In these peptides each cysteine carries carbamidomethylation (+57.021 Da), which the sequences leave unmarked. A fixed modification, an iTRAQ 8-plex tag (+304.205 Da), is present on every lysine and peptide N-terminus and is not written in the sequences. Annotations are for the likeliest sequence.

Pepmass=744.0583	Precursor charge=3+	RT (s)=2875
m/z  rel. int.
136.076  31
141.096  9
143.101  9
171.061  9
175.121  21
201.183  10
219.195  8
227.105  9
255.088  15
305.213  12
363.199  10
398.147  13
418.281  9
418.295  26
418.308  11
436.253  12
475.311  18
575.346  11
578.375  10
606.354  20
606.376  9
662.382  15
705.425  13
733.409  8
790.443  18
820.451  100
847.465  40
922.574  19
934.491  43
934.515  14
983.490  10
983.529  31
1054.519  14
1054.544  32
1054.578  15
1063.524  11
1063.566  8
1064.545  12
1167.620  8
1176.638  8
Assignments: {"136.076": "imm(Y)", "175.121": "y1", "305.213": "whole tag", "363.199": "y3", "418.295": "b1", "475.311": "b2", "575.346": "y5", "578.375": "a3", "606.354": "b3", "662.382": "y6", "705.425": "b4", "733.409": "y7", "790.443": "y8", "820.451": "b5", "847.465": "y9", "934.491": "y10", "983.529": "b6", "1054.544": "b7", "1063.524": "y11", "1167.620": "b8", "1176.638": "y12"}
Candidate peptides:
  IGMVDYALESGGASVISTR | confident
Formula: C89[13C]7H160N25[15N]O32S; Error: -3.9 ppm; Order not fixed by the main ion series: V15-I16, S17-T18

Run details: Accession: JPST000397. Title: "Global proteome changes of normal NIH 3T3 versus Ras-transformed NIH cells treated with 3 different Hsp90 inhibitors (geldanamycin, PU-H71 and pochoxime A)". In terms of species, the sample is from Mus musculus. Experimental condition: material: cultured fibroblast cells; time: 24 h treatment; medium: DMEM with 10% fetal bovine serum; mixed in run: normal NIH-3T3 and Ras-transformed NIH-3T3 cells treated with vehicle (DMSO), geldanamycin, PU-H71 or pochoxime A. The digestion used trypsin. Data were collected on TripleTOF 5600.